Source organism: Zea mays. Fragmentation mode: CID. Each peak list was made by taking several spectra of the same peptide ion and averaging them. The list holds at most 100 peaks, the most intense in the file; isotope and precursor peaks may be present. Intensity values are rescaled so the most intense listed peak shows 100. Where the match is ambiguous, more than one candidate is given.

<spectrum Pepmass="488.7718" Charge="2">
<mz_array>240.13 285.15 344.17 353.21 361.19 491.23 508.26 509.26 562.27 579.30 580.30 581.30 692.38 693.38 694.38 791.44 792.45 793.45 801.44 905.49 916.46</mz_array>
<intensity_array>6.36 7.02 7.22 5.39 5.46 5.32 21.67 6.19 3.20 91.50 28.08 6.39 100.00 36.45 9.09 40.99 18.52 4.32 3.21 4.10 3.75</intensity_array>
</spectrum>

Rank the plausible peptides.
ANVLAFWR [near certain, 99%]

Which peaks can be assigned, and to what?
285.15  b(3)
344.17  y(2)-NH3
361.19  y(2)
491.23  y(3)-NH3
508.26  y(3)
509.26  y(3) iso1
562.27  y(4)-NH3
579.30  y(4)
580.30  y(4) iso1
581.30  y(4) iso2
692.38  y(5)
693.38  y(5) iso1
694.38  y(5) iso2
791.44  y(6)
792.45  y(6) iso1
793.45  y(6) iso2
905.49  y(7)

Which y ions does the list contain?
y2, y3, y4, y5, y6 and y7.

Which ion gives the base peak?
The peak at m/z 692.38 is the ion y(5), which here means the last 5 residues (LAFWR), charge 1+.

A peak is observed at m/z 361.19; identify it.
The peak at m/z 361.19 belongs to y(2), i.e. the last 2 residues (WR), charge 1+.